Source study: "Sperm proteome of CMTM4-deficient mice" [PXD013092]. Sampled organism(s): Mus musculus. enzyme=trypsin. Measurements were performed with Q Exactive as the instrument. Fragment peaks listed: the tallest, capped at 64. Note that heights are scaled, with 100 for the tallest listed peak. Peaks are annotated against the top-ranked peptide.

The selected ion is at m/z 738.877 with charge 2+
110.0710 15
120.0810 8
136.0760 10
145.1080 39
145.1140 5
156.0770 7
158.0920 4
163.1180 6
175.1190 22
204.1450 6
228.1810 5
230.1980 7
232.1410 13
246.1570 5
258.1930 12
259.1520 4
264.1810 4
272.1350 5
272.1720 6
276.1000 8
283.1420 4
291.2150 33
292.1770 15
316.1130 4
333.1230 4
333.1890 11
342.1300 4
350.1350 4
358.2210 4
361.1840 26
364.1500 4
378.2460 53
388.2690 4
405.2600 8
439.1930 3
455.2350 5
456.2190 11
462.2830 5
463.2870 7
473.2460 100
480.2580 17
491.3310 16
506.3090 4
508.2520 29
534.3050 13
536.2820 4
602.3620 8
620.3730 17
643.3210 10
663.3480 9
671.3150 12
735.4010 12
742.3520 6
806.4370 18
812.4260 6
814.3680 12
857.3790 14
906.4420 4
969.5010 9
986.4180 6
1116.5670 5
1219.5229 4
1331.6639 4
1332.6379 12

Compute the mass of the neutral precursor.
The value is 1475.739 Da, the product of (m/z − 1.00728) and 2.

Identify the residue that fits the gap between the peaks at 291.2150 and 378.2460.
Spacing 87.0310 -> serine (S), residue mass 87.0320.

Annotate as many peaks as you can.
378.2460 -> y2; 145.1080 -> tag ion; 291.2150 -> y1; 508.2520 -> b3; 361.1840 -> b2; 806.4370 -> y6; 620.3730 -> y4; 480.2580 -> a3; 491.3310 -> y3; 857.3790 -> b6; 232.1410 -> b1; 671.3150 -> b4; 735.4010 -> y5; 333.1890 -> a2; 136.0760 -> Imm-Y; 643.3210 -> a4; 969.5010 -> y7; 120.0810 -> Imm-F; 602.3620 -> y4-H2O; 986.4180 -> b7; 742.3520 -> b5; 204.1450 -> a1; 1116.5670 -> y8; 316.1130 -> ADE internal; 350.1350 -> YAD internal

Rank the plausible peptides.
[+144.1021]-SEFYADEISK[+144.1021]
Match confidence: confident